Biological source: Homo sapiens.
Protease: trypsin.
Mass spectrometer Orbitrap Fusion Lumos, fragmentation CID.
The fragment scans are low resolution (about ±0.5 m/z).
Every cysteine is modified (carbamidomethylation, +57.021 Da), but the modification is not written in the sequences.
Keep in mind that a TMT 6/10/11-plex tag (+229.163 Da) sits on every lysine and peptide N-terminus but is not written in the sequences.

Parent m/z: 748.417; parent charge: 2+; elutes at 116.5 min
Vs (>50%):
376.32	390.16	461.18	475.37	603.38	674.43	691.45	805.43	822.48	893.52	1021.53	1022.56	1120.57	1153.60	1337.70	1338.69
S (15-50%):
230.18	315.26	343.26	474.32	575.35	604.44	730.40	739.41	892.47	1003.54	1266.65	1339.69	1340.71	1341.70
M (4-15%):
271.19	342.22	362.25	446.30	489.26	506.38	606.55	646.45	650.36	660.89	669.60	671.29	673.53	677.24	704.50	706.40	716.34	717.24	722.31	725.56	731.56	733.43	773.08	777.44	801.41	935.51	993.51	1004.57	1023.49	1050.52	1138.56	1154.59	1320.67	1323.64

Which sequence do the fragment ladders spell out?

Given a precursor m/z of 748.417 and a charge of 2+, the neutral mass equals 1494.819 Da.

Reading the y ions from the C-terminus, with water plus a proton (19.018) as the start:
y1 376.32: +357.30 = K(+229.16)
y2 475.37: +99.05 = V
y3 604.44: +129.07 = E
y4 691.45: +87.01 = S
y5 822.48: +131.03 = M
y6 893.52: +71.04 = A
y7 1022.56: +129.04 = E
y8 1153.60: +131.04 = M
Remaining mass between the last y ion and MH+: 342.23 = L/I with the terminal +229.16

b series (read from the N-terminus; start 1.007, a proton):
b1 343.26: +342.25 = L/I with the terminal +229.16
b2 474.32: +131.06 = M
b3 603.38: +129.06 = E
b4 674.43: +71.05 = A
b5 805.43: +131.00 = M
b6 892.47: +87.04 = S
b7 1021.53: +129.06 = E
b8 1120.57: +99.04 = V
MH+ minus water minus the last b ion: 357.25 = K(+229.16)

Peptide match LMEAMSEVK; calc. mass 1494.819 Da. Note that the steps do not separate L from I.

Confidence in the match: 99%
Peak assignments:
ion	m/z
y1	376.32
y2	475.37
y3	604.44
y4	691.45
y5	822.48
y6	893.52
y7	1022.56
y8	1153.60
b1	343.26
b2	474.32
b3	603.38
b4	674.43
b5	805.43
b6	892.47
b7	1021.53
b8	1120.57
y4-18	673.53
b7-18	1003.54
a1	315.26
a2	446.30
a3	575.35
a4	646.45
a5	777.44
a7	993.51
p-18^2	739.41
y7 iso1	1023.49
y8 iso1	1154.59